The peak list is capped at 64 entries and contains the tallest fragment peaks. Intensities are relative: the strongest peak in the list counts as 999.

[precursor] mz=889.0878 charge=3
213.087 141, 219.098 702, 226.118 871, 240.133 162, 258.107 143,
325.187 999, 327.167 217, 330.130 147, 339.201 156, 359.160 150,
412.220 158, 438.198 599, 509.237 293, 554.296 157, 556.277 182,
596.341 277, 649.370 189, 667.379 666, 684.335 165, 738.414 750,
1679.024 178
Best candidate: AAPVQSLAPDPQPQTQTQTTQEEAE
P(correct): 90%
PTMs: none
Chemical formula: C111H177N31O45
Matched intensity: 91%
Bond coverage: 6 of 24
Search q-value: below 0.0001
Protein match: Multisubunit potassium/proton antiporter, PhaD subunit (Pden_1287, A1B1J8)
Observed mass: 2664.242 Da
Fragment annotation:
213.09,int PD
219.10,y2
226.12,int PQ
240.13,b3
258.11,int QE
325.19,int PVQ
327.17,int PQT
330.13,y3-H2O
339.20,b4
412.22,int PVQS
438.20,int PDPQ
554.30,b6
556.28,int PQTQT
596.34,int PVQSLA
649.37,b7-H2O
667.38,b7
684.34,int PQTQTQ
738.41,b8

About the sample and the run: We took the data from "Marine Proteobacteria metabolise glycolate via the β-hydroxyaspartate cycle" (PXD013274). The sample is from Paracoccus denitrificans PD1222. Conditions of this sample: strain: PD1222; material: cells; time: mid-exponential phase; extract: SDS lysate, tryptic peptides (SP3). The digesting enzyme was trypsin. Measured on Q Exactive.